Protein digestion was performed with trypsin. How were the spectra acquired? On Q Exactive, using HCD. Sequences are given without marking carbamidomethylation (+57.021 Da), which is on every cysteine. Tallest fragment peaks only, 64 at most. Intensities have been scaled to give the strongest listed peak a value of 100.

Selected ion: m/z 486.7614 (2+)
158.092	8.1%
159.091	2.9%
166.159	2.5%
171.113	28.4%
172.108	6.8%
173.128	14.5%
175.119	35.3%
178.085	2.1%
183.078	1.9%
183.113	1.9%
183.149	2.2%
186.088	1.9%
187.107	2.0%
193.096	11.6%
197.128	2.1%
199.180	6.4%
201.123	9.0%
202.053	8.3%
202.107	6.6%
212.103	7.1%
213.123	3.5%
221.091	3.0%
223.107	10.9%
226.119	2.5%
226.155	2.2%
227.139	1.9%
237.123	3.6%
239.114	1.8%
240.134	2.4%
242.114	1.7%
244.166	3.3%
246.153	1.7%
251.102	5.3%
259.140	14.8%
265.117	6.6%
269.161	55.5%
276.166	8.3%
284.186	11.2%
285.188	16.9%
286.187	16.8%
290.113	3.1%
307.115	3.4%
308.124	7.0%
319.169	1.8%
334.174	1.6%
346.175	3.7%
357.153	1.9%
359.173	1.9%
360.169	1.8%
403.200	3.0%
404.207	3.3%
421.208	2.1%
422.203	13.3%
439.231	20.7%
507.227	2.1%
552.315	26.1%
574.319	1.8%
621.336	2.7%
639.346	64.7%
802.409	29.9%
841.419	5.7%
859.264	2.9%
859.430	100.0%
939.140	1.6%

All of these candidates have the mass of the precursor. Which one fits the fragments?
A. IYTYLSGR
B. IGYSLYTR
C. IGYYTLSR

B

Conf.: 0.99
Assignments: 158.092: y1-NH3, 171.113: b2, 173.128: internal SL-CO, 175.119: y1, 183.113: internal SL-H2O, 193.096: internal GY-CO, 201.123: internal SL, 221.091: internal GY, 223.107: internal YS-CO, 237.123: internal YT-CO, 251.102: internal YS, 259.140: y2-NH3, 265.117: internal YT, 276.166: y2, 290.113: internal GYS-H2O, 308.124: internal GYS, 334.174: b3, 403.200: b4-H2O, 421.208: b4, 422.203: y3-NH3, 439.231: y3, 552.315: y4, 621.336: y5-H2O, 639.346: y5, 802.409: y6, 841.419: y7-H2O, 859.430: y7